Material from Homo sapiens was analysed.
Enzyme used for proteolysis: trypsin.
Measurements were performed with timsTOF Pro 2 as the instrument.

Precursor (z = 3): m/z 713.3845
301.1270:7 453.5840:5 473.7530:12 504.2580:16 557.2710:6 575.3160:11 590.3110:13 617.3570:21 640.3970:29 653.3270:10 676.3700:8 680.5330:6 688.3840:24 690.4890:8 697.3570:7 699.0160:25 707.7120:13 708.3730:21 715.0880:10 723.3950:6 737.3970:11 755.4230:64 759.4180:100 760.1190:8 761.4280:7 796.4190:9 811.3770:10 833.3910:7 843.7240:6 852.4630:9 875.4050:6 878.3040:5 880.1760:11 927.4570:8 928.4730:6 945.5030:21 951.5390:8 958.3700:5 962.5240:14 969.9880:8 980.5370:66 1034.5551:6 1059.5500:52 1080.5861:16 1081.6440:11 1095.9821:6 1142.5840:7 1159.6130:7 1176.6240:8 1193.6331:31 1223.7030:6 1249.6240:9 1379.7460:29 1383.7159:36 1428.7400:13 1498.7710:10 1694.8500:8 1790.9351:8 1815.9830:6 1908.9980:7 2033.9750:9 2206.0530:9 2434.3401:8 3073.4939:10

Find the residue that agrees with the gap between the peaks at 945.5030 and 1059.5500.
Gap 114.0470: asparagine (N), residue mass 114.0429.

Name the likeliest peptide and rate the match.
{"LAVKEVDPQVNWAALVEEK": "confident"}

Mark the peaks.
int. NW 301.1270
y4 504.2580
y5 617.3570
b6 640.3970
y6 688.3840
parent-NH3+++ 707.7120
b7 755.4230
y7 759.4180
b8 852.4630
y8-NH3 928.4730
y8 945.5030
b9-H2O 962.5240
b9 980.5370
y9 1059.5500
b11-NH3 1176.6240
b11 1193.6331
b12 1379.7460
y12 1383.7159
y13 1498.7710

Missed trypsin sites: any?
1, located after K4.

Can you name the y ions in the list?
y4, y5, y6, y7, y8, y9, y12 and y13.

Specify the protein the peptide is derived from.
Periplakin (PPL, O60437), residues 127 to 145.